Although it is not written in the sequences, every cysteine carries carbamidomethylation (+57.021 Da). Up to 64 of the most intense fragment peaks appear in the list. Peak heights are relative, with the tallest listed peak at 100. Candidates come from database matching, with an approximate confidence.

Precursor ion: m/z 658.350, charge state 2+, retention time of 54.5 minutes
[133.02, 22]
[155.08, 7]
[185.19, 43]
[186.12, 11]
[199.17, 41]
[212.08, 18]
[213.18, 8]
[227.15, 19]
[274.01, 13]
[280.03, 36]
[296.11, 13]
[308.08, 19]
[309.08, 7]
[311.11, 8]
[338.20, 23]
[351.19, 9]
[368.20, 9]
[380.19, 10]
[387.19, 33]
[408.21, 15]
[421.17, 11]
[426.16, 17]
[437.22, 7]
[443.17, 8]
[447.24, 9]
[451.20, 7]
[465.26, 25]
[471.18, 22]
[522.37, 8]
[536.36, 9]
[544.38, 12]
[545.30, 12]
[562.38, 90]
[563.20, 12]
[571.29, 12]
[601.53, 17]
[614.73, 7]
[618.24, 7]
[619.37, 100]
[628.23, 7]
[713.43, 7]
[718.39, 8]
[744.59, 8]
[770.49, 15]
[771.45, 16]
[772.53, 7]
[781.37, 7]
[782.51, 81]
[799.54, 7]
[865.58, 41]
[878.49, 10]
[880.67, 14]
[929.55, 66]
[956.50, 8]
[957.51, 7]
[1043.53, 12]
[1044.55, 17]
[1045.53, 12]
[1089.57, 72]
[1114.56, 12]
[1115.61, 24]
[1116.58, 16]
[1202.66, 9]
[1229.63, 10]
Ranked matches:
* ILCFYGPPGVGK(+8) [near certain]
Mods: a heavy SILAC label on K12 | Molecular formula: C56[13C]6H94N12[15N]2O15S | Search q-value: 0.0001 | From protein: Lon protease homolog, mitochondrial (LONP1, P36776) | Position in protein: 518-529 | Organism: Homo sapiens | Measured neutral mass: 1314.685 Da | Stretches of unproven order: none
Fragment matches: y1 +K(+8) 155.08, y2 +G 212.08, y3 +V 311.11, y4 +G 368.20, y5 +P 465.26, y6 +P 562.38, y7 +G 619.37, y8 +Y 782.51, y9 +F 929.55, y10 +C 1089.57, y11 +L 1202.66, b2 +IL 227.15, b3 +C 387.19, y4-NH3 351.19, y5-H2O 447.24, y6-H2O 544.38, a2 199.17, y6-NH3 or y10(2+) 545.30, y6+i 563.20

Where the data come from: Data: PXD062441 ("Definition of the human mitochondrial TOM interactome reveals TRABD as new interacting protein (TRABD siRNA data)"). Organism(s): Homo sapiens. Sample conditions: strain: HEK293 Flp-In T-REx; material: whole cell lysate; medium: SILAC DMEM high glucose with 10% dialyzed FBS; time: 72 h after siRNA transfection; silac mix: TRABD siRNA versus non-targeting siRNA. The protease here was trypsin. The instrument was Orbitrap Ascend, and the fragmentation method was HCD. Expect fragment mass errors of up to 0.5 m/z.